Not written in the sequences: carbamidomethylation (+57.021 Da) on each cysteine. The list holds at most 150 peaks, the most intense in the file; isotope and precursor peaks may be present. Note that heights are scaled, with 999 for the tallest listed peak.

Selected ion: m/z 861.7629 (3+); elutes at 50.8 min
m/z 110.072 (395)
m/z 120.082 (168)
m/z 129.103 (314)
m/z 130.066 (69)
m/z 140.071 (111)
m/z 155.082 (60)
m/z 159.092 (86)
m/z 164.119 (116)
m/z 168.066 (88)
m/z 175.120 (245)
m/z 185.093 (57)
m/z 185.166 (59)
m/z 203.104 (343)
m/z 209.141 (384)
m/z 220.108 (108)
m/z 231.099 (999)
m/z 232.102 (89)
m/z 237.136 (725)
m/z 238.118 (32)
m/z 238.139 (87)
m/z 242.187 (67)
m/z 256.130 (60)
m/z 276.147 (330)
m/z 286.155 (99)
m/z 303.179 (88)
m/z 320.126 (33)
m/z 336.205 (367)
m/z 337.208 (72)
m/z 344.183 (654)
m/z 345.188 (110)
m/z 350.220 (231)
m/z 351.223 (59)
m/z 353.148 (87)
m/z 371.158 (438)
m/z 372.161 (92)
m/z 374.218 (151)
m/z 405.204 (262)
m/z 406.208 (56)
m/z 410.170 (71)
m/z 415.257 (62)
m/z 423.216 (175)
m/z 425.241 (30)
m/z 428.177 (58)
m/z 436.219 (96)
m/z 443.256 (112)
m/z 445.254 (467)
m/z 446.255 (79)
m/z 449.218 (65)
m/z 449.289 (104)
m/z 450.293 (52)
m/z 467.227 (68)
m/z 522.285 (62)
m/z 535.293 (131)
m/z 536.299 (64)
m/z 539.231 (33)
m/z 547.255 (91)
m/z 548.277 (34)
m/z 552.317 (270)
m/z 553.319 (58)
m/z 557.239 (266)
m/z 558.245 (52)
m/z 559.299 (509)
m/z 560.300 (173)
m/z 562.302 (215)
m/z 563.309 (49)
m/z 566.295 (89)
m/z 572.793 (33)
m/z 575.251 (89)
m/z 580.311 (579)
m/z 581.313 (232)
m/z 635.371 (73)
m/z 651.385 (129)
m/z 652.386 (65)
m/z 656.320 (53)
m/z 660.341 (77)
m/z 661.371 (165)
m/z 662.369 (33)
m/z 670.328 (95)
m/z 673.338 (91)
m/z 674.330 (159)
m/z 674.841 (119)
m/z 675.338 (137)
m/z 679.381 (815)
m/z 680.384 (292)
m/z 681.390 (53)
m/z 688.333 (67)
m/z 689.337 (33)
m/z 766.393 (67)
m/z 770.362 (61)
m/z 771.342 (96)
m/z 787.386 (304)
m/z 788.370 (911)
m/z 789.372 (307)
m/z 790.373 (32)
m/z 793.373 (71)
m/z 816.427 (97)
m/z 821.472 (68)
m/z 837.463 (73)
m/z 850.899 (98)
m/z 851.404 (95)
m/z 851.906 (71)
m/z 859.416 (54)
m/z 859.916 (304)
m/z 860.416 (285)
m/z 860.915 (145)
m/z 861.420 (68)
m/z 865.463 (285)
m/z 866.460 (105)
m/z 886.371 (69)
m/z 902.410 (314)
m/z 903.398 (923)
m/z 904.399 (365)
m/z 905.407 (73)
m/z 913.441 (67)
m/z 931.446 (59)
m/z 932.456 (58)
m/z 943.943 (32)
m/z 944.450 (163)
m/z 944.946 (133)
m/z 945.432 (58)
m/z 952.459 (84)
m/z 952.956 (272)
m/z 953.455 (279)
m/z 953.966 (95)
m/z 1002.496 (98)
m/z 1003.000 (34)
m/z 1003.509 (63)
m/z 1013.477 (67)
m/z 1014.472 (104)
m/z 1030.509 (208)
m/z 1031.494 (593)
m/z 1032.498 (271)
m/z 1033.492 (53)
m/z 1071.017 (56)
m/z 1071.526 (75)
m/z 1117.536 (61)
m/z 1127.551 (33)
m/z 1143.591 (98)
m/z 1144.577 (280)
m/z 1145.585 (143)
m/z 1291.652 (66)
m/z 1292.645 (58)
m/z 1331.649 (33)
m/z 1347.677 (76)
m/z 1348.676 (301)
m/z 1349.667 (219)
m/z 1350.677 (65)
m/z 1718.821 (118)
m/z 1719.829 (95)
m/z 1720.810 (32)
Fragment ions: 175.12: y1 +R, 303.18: y2 +Q, 374.22: y3 +A, 445.25: y4 +A, 559.30: y5 +N, 674.33: y6 +N(deam), 788.37: y7 +N, 903.40: y8 +D, 1031.49: y9 +K, 1144.58: y10 +L, 572.79: y10 2+, 1291.65: y11 +F, 1348.68: y12 +G, 674.84: y12 2+, 1718.82: y16, 859.92: y16 2+, 952.96: y17 2+ +W, 1002.50: y18 2+ +V, 1071.02: y19 2+ +H, 231.10: b2 +TE, 344.18: b3 +I, 443.26: b4 +V, 580.31: b5 +H, 679.38: b6 +V, 865.46: b7 +W, 286.16: y2-NH3, 771.34: y7-NH3, 886.37: y8-NH3, 1013.48: y9-H2O, 1014.47: y9-NH3, 1127.55: y10-NH3, 1331.65: y12-NH3, 850.90: y16-H2O 2+, 943.94: y17-H2O 2+, 944.45: y17-NH3 2+, 425.24: b4-H2O, 562.30: b5-H2O, 661.37: b6-H2O, 203.10: a2, 415.26: a4, 552.32: a5, 651.39: a6, 837.46: a7, 155.08: int(PG), 209.14: int(VH-CO), 237.14: int(VH), 242.19: int(LK), 256.13: int(PGT), 320.13: int(DGF), 336.21: int(VHV), 350.22: int(IVH), 371.16: int(PGTD), 423.22: int(HVW), 428.18: int(PGTDG), 449.29: int(IVHV), 522.29: int(VHVW), 575.25: int(PGTDGF), 110.07: H immonium, 120.08: F immonium, 159.09: W immonium, 232.10: b2 13C, 238.14: int(VH) 13C, 337.21: int(VHV) 13C, 345.19: b3 13C, 351.22: int(IVH) 13C, 372.16: int(PGTD) 13C, 446.26: y4 13C, 450.29: int(IVHV) 13C, 553.32: a5 13C, 560.30: y5 13C, 563.31: b5-H2O 13C, 581.31: b5 13C, 652.39: a6 13C, 662.37: b6-H2O 13C, 675.34: y12 2+ 13C, 680.38: b6 13C, 681.39: b6 13C2, 789.37: y7 13C, 790.37: y7 13C2, 851.40: y16-H2O 2+ 13C, 851.91: y16-H2O 2+ 13C2, 860.42: y16 2+ 13C, 860.92: y16 2+ 13C2, 861.42: y16 2+ 13C3, 866.46: b7 13C, 904.40: y8 13C, 905.41: y8 13C2, 944.95: y17-NH3 2+ 13C, 953.46: y17 2+ 13C, 1003.00: y18 2+ 13C, 1003.51: y18 2+ 13C2, 1032.50: y9 13C, 1071.53: y19 2+ 13C, 1145.59: y10 13C, 1292.65: y11 13C, 1349.67: y12 13C, 1350.68: y12 13C2, 1719.83: y16 13C
Ranked matches:
1. TEIVHVWPGTDGFLKDNN(deam)NAAQR (0.75)
2. TEIVHVWPGTDGFLKDN(deam)NNAAQR (0.15)
3. TEIVHVWPGTDGFLKDNNN(deam)AAQR (0.05)
The site of the modification is ambiguous.
From protein: Zinc finger FYVE domain-containing protein 1 (ZFYVE1, Q9HBF4); Residues: 537-559; Taxon: Homo sapiens; Neutral mass: 2582.267 Da

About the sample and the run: Taxonomy: Homo sapiens. Protein digestion was performed with trypsin. Spectra were acquired by HCD fragmentation.